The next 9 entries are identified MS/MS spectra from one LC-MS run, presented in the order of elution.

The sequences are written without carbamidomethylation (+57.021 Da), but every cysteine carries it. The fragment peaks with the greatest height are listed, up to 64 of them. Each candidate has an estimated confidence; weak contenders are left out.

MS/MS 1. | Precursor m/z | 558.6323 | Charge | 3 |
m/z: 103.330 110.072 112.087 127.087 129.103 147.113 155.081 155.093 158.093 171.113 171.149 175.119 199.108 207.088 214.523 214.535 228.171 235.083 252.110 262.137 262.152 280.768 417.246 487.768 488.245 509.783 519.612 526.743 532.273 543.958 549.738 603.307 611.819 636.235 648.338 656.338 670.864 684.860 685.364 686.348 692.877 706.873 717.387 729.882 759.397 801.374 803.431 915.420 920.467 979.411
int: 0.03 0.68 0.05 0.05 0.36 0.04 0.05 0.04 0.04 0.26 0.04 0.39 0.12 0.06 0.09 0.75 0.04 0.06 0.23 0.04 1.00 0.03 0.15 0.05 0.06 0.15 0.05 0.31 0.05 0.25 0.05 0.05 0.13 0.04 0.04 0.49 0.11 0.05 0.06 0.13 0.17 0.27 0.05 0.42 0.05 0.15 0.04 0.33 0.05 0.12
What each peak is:
* 112.09 = Imm-R-NH3
* 158.09 = y1-NH3
* 171.11 = a2
* 175.12 = y1
* 199.11 = b2
* 262.15 = y2
* 488.25 = y4
* 509.78 = b9++
* 603.31 = y11-NH3++
* 611.82 = y11++
* 656.34 = y6
* 706.87 = b13++
* 729.88 = y13-NH3++
Best hit: TPPRPQGQRPAPESR
Confidence: 0.90
Mods: none
Formula: C70H116N26O22
Calculated mass: 1672.8757 Da
Bonds covered: 6 of 14

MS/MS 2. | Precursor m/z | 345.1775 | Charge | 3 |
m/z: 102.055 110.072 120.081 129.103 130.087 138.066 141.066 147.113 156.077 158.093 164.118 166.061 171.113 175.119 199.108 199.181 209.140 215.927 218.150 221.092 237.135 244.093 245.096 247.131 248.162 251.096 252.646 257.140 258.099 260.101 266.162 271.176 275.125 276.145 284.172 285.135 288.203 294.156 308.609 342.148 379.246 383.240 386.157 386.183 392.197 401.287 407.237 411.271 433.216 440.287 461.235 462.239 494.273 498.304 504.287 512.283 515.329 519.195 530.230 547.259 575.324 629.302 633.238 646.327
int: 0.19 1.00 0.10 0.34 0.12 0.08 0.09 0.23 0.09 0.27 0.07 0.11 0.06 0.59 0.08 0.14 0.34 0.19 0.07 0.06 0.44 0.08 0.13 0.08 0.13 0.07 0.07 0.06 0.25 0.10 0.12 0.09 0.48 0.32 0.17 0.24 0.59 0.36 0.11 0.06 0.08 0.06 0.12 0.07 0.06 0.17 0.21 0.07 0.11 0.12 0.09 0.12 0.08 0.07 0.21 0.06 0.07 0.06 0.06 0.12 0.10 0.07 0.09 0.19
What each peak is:
* 102.06 = Imm-E
* 110.07 = Imm-H
* 138.07 = b2++
* 158.09 = y1-NH3
* 175.12 = y1
* 247.13 = a2
* 251.10 = b4-H2O++
* 260.10 = b4++
* 271.18 = y2-NH3
* 275.13 = b2
* 288.20 = y2
* 308.61 = b5-NH3++
* 386.16 = b3-H2O
* 401.29 = y3
* 498.30 = y4-NH3
* 515.33 = y4
* 519.20 = b4
* 633.24 = b5
Best hit: HHEDNLLR
Confidence: 0.99
Mods: none
Formula: C43H68N16O14
Calculated mass: 1032.5101 Da
Bonds covered: 5 of 7

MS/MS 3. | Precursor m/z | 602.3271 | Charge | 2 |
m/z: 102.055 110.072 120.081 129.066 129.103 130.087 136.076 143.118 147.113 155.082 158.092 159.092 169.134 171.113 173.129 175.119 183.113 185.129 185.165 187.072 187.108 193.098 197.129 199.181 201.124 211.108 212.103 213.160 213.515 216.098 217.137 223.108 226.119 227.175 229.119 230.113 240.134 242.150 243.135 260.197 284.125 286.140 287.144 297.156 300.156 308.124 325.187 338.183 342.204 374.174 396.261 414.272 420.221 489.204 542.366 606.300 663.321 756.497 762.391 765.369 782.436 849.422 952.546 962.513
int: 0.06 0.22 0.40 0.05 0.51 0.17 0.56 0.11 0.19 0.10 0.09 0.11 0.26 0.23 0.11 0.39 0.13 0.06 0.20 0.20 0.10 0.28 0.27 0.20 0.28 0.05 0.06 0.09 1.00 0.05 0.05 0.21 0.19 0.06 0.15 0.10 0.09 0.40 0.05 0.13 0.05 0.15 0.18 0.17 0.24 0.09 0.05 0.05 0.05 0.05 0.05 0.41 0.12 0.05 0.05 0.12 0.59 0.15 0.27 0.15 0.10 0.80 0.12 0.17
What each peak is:
* 129.07 = b2
* 158.09 = y1-NH3
* 159.09 = Imm-W
* 175.12 = y1
* 242.15 = b3
* 420.22 = y4
* 606.30 = y5
* 663.32 = y6
* 762.39 = y7
* 849.42 = y8
* 962.51 = y9
Best hit: GALLSVGWSTGR
Confidence: 0.99
Mods: none
Formula: C53H86N16O16
Calculated mass: 1202.6408 Da
Bonds covered: 8 of 11

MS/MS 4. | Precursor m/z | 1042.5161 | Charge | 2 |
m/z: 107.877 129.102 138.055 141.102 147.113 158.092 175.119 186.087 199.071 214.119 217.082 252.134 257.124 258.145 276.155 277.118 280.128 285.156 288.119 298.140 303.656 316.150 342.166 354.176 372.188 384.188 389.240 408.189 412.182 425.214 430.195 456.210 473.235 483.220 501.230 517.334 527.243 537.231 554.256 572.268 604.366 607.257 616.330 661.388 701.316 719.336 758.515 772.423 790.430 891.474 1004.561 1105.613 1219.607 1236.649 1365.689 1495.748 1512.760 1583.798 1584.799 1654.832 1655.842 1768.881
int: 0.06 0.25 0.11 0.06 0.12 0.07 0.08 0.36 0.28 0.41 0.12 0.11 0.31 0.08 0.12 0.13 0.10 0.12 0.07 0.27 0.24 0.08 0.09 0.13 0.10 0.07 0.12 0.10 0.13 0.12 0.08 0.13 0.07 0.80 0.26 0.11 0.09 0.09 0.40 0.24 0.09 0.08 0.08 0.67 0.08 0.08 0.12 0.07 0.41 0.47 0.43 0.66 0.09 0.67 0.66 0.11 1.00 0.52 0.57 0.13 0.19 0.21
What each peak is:
* 129.10 = y1-H2O
* 147.11 = y1
* 158.09 = internal NA-CO
* 186.09 = internal NA
* 199.07 = b2-H2O
* 214.12 = internal VN
* 217.08 = b2
* 257.12 = internal NAA
* 258.15 = y2-H2O
* 276.16 = y2
* 277.12 = internal FE
* 285.16 = internal VNA
* 288.12 = internal TEG
* 298.14 = b3-H2O
* 316.15 = b3
* 372.19 = internal SVNA
* 389.24 = y3
* 412.18 = b4-H2O
* 430.20 = b4
* 473.24 = a5
* 483.22 = b5-H2O
* 501.23 = b5
* 517.33 = y4
* 554.26 = b6-H2O
* 572.27 = b6
* 604.37 = y5
* 661.39 = y6
* 719.34 = b7
* 772.42 = y7-H2O
* 790.43 = y7
* 891.47 = y8
* 1004.56 = y9
* 1105.61 = y10
* 1236.65 = y11
* 1365.69 = y12
* 1495.75 = y13-NH3
* 1512.76 = y13
* 1583.80 = y14
* 1584.80 = y14 iso1
* 1654.83 = y15
* 1655.84 = y15 iso1
* 1768.88 = y16
Best hit: ESVNAAFEMTLTEGSKLEK
Confidence: 0.99
Mods: none
Formula: C89H146N22O33S
Calculated mass: 2083.0143 Da
Bonds covered: 17 of 18

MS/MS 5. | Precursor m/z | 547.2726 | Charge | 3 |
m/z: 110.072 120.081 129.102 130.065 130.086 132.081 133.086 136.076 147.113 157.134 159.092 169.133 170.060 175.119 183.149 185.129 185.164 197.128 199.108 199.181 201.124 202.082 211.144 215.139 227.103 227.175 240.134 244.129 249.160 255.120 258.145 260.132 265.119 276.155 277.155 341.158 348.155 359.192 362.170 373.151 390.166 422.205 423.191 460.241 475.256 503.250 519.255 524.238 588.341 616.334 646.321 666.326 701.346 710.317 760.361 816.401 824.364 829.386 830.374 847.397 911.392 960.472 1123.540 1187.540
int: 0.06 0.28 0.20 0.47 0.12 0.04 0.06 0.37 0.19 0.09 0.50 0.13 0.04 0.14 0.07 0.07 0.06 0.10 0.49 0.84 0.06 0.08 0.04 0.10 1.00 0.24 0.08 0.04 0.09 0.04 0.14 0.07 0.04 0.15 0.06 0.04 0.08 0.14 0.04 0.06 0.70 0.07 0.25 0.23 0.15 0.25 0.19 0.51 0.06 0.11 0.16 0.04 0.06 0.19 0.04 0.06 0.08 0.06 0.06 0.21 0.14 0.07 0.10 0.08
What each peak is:
* 129.10 = y1-H2O
* 130.09 = y1-NH3
* 136.08 = Imm-Y
* 147.11 = y1
* 159.09 = Imm-W
* 199.18 = a2
* 227.18 = b2
* 258.15 = y2-H2O
* 276.16 = y2
* 359.19 = y3-CH4SO
* 390.17 = internal PEY
* 423.19 = y3
* 460.24 = y4-CH4SO
* 503.25 = internal LPEY
* 524.24 = y4
* 588.34 = a5
* 616.33 = b5
* 646.32 = y5-CH4SO
* 710.32 = y5
* 760.36 = y6-CH4SO
* 824.36 = y6
* 847.40 = y7-CH4SO
* 911.39 = y7
* 960.47 = y8-CH4SO
* 1123.54 = y9-CH4SO
* 1187.54 = y9
Best hit: ILPEYLSNWTM[Oxidation]EK
Confidence: 0.99
Mods: oxidation on M11
Formula: C75H114N16O23S
Calculated mass: 1638.7963 Da
Bonds covered: 10 of 12

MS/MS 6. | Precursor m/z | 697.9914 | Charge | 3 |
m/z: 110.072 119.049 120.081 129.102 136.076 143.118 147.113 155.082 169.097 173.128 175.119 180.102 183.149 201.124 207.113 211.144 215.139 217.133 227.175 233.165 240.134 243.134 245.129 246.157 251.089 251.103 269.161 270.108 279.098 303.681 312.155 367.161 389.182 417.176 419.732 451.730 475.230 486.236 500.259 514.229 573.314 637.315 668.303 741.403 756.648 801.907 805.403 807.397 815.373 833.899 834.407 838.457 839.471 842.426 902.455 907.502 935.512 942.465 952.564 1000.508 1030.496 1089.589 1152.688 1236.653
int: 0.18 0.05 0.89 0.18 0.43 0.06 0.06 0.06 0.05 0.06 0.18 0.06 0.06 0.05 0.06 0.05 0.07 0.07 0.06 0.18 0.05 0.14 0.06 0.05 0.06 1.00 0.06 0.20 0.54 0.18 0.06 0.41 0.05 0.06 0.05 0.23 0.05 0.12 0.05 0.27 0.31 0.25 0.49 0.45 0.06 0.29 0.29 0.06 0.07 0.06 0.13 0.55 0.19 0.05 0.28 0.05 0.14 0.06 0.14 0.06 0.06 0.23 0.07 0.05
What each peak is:
* 120.08 = Imm-F
* 136.08 = Imm-Y
* 175.12 = y1
* 251.10 = a2
* 270.11 = internal PGD
* 279.10 = b2
* 367.16 = internal PPGD
* 417.18 = internal PGDF
* 419.73 = y8-CH4SO++
* 451.73 = y8++
* 500.26 = y9++
* 514.23 = internal PPGDF
* 573.31 = y5-CH4SO
* 637.32 = y5
* 741.40 = y7-CH4SO
* 801.91 = y16-CH4SO++
* 805.40 = y7
* 833.90 = y16++
* 838.46 = y8-CH4SO
* 902.46 = y8
* 935.51 = y9-CH4SO
* 1089.59 = y11-CH4SO
* 1236.65 = y12-CH4SO
Best hit: DYFPPGDFPGPPPAPFAM[Oxidation]R
Confidence: 0.90
Mods: oxidation on M18
Formula: C100H134N22O26S
Calculated mass: 2090.9560 Da
Bonds covered: 7 of 18

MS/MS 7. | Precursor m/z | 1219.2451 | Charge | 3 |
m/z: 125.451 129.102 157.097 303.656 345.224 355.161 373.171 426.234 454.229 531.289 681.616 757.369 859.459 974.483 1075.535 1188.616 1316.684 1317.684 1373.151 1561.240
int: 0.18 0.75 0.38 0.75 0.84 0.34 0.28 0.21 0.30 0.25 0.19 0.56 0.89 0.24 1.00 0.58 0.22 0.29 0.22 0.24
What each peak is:
* 129.10 = a2
* 157.10 = b2
* 345.22 = y3
* 355.16 = b4-H2O
* 373.17 = b4
* 454.23 = b5-H2O
* 531.29 = y5
* 859.46 = y8
* 974.48 = y9
* 1075.54 = y10
* 1188.62 = y11
* 1316.68 = y12
* 1317.68 = y12 iso1
Best hit: GVESVFDIM[Oxidation]EM[Oxidation]EDEERNALLQLTDSQIADVAR
Confidence: 0.90
Mods: oxidation on M9 and oxidation on M11
Formula: C152H247N41O59S2
Calculated mass: 3654.7029 Da
Bonds covered: 9 of 31

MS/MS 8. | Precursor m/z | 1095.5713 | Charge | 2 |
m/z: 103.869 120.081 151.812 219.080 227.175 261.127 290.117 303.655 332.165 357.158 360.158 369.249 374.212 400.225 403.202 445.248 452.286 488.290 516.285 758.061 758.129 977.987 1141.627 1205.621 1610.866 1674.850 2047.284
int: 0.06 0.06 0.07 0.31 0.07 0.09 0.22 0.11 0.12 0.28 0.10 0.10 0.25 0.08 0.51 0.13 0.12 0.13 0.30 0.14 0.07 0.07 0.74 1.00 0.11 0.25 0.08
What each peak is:
* 120.08 = Imm-F
* 227.18 = b2
* 290.12 = internal M[Oxidation]AA
* 332.17 = internal LM[Oxidation]A
* 357.16 = internal APGM
* 374.21 = b3
* 403.20 = internal LM[Oxidation]AA
* 445.25 = b4
* 452.29 = b5-CH4SO
* 488.29 = a5
* 516.29 = b5
* 1141.63 = y10-CH4SO
* 1205.62 = y10
* 1610.87 = y15-CH4SO
* 1674.85 = y15
Best hit: ILM[Oxidation]AAPGMAIPPFIM[Oxidation]NTLEK
Confidence: 0.90
Mods: oxidation on M3 and oxidation on M15
Formula: C99H164N22O27S3
Calculated mass: 2189.1298 Da
Bonds covered: 5 of 19

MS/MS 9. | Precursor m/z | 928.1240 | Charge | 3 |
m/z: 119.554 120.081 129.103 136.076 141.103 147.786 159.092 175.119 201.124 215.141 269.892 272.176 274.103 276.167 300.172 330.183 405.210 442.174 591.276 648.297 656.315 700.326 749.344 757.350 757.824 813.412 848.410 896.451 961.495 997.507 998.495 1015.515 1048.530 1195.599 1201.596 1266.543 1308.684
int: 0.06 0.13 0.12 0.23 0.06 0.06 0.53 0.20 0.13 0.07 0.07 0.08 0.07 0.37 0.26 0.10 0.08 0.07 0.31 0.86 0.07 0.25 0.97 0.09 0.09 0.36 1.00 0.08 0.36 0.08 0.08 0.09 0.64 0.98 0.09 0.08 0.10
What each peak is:
* 120.08 = Imm-F
* 159.09 = Imm-W
* 175.12 = y1
* 201.12 = internal SI
* 215.14 = internal LT
* 274.10 = internal GDT
* 276.17 = y2
* 405.21 = y3
* 591.28 = y5
* 648.30 = y6
* 700.33 = b6
* 749.34 = y7
* 813.41 = b7
* 848.41 = y8
* 896.45 = b8-H2O
* 961.50 = y9
* 997.51 = b9-H2O
* 1015.52 = b9
* 1048.53 = y10
* 1195.60 = y11
* 1201.60 = b10
* 1308.68 = y12
Best hit: NDDKNILTTWGDTIFSIVTGGEETR
Confidence: 0.99
Mods: none
Formula: C120H188N32O44
Calculated mass: 2781.3457 Da
Bonds covered: 15 of 24

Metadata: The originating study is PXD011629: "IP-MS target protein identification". Conditions of this sample: material: SDS-PAGE gel band of immunoprecipitate; treatment: immunoprecipitation with monoclonal antibody; extract: antibody pull-down, in-gel digest. Protease: trypsin. The data were collected using HCD fragmentation.